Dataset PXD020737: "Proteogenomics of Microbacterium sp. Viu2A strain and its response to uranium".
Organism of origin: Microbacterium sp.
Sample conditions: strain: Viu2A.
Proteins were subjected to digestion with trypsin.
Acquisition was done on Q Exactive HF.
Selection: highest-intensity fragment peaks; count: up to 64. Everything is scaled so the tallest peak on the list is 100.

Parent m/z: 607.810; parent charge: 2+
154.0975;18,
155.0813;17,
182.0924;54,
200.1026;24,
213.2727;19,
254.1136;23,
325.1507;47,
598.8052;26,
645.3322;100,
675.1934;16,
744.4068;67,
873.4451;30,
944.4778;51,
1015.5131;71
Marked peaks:
| m/z | ion |
|---|---|
| 645.3322 | y6 |
| 744.4068 | y7 +V |
| 873.4451 | y8 +E |
| 944.4778 | y9 +A |
| 1015.5131 | y10 +A |
| 200.1026 | b2 +QA |
| 182.0924 | b2-H2O |
| 254.1136 | b3-NH3 |
| 325.1507 | b4-NH3 |
| 598.8052 | precursor-H2O++ |
Rank 1: QAAAEVAEAQAR
Reliability: strong
Monoisotopic mass: 1213.6051 Da
Explained intensity: 88%
Cleavages seen: 5 of 11
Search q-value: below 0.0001
Neutral mass: 1213.605 Da
Residues the ladder does not order: Q1-A2, A7-R12